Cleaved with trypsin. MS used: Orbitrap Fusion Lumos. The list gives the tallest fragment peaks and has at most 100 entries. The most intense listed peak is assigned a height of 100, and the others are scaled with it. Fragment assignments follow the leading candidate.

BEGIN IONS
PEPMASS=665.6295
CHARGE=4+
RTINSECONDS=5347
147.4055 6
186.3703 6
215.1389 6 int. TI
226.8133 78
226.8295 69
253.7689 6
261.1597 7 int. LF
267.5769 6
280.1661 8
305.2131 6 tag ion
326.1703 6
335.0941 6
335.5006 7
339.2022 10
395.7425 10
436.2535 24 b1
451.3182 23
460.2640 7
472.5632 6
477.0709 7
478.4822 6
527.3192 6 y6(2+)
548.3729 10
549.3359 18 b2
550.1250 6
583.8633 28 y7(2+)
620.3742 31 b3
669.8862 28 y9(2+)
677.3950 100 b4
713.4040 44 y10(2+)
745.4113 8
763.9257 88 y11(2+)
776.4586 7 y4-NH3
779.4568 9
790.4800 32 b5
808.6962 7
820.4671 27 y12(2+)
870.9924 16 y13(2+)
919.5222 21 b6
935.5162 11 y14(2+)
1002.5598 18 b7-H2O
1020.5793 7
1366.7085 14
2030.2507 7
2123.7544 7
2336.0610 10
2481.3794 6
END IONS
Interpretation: [TMTpro]-MIAGLETITSGDLFIGEK[TMTpro]R [99%]
Molecular formula: C106[13C]14H201N25[15N]4O35S; Theoretical neutral mass: 2658.4912 Da; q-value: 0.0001